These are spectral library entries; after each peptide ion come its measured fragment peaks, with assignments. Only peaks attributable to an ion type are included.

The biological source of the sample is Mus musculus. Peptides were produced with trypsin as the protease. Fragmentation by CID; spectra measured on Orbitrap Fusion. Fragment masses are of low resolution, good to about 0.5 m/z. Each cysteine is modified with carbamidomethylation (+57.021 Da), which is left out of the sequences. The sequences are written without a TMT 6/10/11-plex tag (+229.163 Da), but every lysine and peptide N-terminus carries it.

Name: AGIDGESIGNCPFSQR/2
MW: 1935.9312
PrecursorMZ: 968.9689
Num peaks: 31
301.3 48 b1
358.3 80 b2
443.5 18 a3
471.5 44 b3
586.4 845 b4
587.3 20 b4 13C
617.4 42 y5-NH3
634.4 131 y5
744.6 37 a6
772.5 224 b6
794.5 79 y6
841.5 36 b7-H2O
859.5 97 b7
908.6 29 y7
960.3 326 parent-H2O^2
1029.6 39 b9
1078.7 64 y9
1115.7 19 a10
1143.7 102 b10
1144.7 22 b10 13C
1165.8 255 y10
1166.8 47 y10 13C
1294.8 24 y11
1303.8 146 b11
1333.9 39 y12-H2O
1351.8 999 y12
1352.9 122 y12 13C
1466.8 162 y13
1548.0 38 b13
1579.9 27 y14
1636.9 65 y15
Estimated probability: 0.99